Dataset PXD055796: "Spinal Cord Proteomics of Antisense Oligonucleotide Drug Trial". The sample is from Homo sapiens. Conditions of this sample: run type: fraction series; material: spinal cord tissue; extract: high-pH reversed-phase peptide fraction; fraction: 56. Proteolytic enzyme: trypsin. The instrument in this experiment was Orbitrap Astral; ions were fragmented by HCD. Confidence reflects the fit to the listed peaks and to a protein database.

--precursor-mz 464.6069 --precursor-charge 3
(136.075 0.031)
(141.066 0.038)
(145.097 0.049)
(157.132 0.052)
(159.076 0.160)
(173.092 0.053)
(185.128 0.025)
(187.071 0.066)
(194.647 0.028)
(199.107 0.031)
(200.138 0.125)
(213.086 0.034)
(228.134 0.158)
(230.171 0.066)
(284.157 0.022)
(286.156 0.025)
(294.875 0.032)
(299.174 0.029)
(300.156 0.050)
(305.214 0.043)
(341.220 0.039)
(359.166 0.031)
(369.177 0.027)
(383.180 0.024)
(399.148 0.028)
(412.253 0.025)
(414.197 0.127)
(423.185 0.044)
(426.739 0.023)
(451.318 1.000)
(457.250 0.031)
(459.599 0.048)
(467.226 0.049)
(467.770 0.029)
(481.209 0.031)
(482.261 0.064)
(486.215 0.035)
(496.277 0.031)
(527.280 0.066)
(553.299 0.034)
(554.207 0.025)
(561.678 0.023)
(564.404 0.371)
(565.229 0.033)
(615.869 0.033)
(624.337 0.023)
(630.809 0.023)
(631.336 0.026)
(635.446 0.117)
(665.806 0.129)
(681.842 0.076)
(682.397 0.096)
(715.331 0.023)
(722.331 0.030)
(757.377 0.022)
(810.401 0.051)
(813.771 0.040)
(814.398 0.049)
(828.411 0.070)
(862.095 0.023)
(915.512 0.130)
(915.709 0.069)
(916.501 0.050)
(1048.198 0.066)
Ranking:
1. DALNIETAIK(+304.21), 0.99
Chemical formula: C55[13C]7H107N13[15N]2O20
Calculated mass: 1390.7992 Da
Mass error: -0.3 ppm
Intensity explained: 60%
Bonds covered: 7 of 9
Fragment annotation: TA-CO internal 145.097, AL-CO internal 157.132, a2 159.076, TA internal 173.092, AL internal 185.128, b2 187.071, LN-CO internal 200.138, LN internal 228.134, ALN internal 299.174, b3 300.156, intact tag 305.214, LNI internal 341.220, ALNI internal 412.253, b4 414.197, y1 451.318, b5 527.280, y2 564.404, y3 635.446, b7 757.377, b8-H2O 810.401, b8 828.411